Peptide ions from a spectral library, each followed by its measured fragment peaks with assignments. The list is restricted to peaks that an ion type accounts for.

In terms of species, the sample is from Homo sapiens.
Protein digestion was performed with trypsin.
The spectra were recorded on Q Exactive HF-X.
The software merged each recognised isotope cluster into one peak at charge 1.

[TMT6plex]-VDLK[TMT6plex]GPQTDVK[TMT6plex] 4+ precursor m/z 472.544
155.081 [604] (int GP)
226.118 [500] (int PQ)
230.170 [5532] (whole tag)
329.238 [540] (b1)
376.276 [6713] (y1)
444.266 [2673] (b2)
475.345 [3020] (y2)
557.349 [477] (b3)
590.372 [1433] (y3)
691.420 [1092] (y4)
914.608 [6894] (b4)
971.630 [9999] (b5)
1168.749 [641] (a7)
1196.743 [1371] (b7)
1395.791 [460] (b9-NH3)
1412.818 [916] (b9)
Confidence: confident, 99%

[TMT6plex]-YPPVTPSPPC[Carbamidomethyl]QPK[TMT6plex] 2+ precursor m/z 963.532
167.118 [429] (int PP-CO)
195.113 [641] (int PP)
230.170 [8830] (whole tag)
294.182 [1678] (int PPV)
298.176 [582] (int PVT)
365.238 [4887] (a1)
376.275 [1215] (y1)
393.233 [9999] (b1)
395.228 [3150] (int PPVT)
473.329 [7353] (y2)
483.202 [1414] (int PPC[Carbamidomethyl]Q)
490.287 [1623] (b2)
561.303 [393] (y8-H2O 2+)
579.313 [1403] (int PPVTPS)
658.413 [721] (a4)
686.409 [1394] (b4)
761.419 [415] (y4)
787.456 [1479] (b5)
858.471 [1438] (y5)
955.524 [9318] (y6)
971.539 [996] (b7)
1042.555 [1176] (y7)
1139.609 [5603] (y8)
1240.655 [1289] (y9)
1533.820 [613] (y12)
Confidence: confident, 99%

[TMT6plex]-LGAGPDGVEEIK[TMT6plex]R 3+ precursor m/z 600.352
175.119 [3386] (y1)
230.170 [9999] (whole tag)
270.108 [730] (int GPD)
315.259 [980] (a1)
343.254 [1277] (b1)
400.276 [1636] (b2)
471.315 [1086] (b3)
515.354 [753] (y2-NH3)
528.335 [1493] (b4)
645.462 [726] (y3)
740.415 [2404] (b6)
774.504 [1474] (y4)
797.436 [1553] (b7)
1059.636 [7068] (y7)
1456.795 [2141] (y12)
Confidence: confident, 99%